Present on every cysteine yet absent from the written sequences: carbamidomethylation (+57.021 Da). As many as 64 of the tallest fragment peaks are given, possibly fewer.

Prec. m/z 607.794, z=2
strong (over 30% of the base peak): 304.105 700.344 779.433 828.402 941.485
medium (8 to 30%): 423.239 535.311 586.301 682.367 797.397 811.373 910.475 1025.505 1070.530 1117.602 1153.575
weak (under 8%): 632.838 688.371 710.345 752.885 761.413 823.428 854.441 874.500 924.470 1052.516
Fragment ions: y3 423.239, y4 586.301, y5 700.344, y6-17 811.373, y6 828.402, y7-17 924.470, y7 941.485, y8-18 1052.516, y8 1070.530
Top candidate: GSELQNYFTR
How sure: confident
Modified residues: none | Elemental formula: C53H79N15O18 | Explained intensity: 56% | Protein's organism: Arabidopsis thaliana | Measured neutral mass: 1213.573 Da | Order not shown by the fragments: G1-S2, F8-R10

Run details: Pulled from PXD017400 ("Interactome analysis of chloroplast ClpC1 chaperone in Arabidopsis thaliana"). The sample originates from Arabidopsis thaliana. The sample: material: rosette leaf, StrepTactin affinity eluate. The sample was digested using trypsin. Tandem mass spectra were obtained on Q Exactive.